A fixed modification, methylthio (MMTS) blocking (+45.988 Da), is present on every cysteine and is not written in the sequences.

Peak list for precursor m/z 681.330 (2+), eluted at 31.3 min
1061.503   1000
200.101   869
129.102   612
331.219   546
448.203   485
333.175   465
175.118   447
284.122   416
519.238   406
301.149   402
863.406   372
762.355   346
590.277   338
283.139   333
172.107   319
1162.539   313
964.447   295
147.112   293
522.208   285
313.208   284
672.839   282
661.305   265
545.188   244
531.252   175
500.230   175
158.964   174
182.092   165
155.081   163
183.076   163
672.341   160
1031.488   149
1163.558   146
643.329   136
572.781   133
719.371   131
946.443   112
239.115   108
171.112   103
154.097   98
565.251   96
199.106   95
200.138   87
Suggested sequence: QATPTTTAAAN(deam)GEK
Est. probability: 0.99
Monoisotopic mass: 1360.6470 Da
Bond coverage: 11 of 13
Species: Saccharomyces cerevisiae
Observed mass: 1360.645 Da
Residues whose order the peaks leave open: Q1-A2, G12-E13
Interpreted peaks:
1061.503   1000 (y11)
200.101   869 (b2)
129.102   612 (y1-H2O)
331.219   546 (?)
448.203   485 (y4)
333.175   465 (y3)
175.118   447 (?)
284.122   416 (b3-NH3)
519.238   406 (y5)
301.149   402 (b3)
863.406   372 (y9)
762.355   346 (y8)
590.277   338 (y6)
283.139   333 (b3-H2O)
172.107   319 (a2)
1162.539   313 (y12)
964.447   295 (y10)
147.112   293 (y1)
522.208   285 (?)
313.208   284 (?)
672.839   282 (?)
661.305   265 (y7)
545.188   244 (?)
531.252   175 (y11++)
500.230   175 (?)
158.964   174 (?)
182.092   165 (b2-H2O)
155.081   163 (?)
183.076   163 (b2-NH3)
672.341   160 (?)
1031.488   149 (?)
1163.558   146 (?)
643.329   136 (?)
572.781   133 (y12-H2O++)
719.371   131 (?)
946.443   112 (y10-H2O)
239.115   108 (?)
171.112   103 (internal TP-CO)
154.097   98 (?)
565.251   96 (?)
199.106   95 (internal TP)
200.138   87 (?)

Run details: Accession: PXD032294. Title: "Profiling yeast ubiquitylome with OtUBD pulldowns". Origin (species): Saccharomyces cerevisiae. Experimental condition: material: whole cell lysate, affinity pulldown eluate; medium: YPD; time: mid-exponential phase. Proteins were proteolysed with trypsin. Tandem mass spectra were obtained on Q Exactive.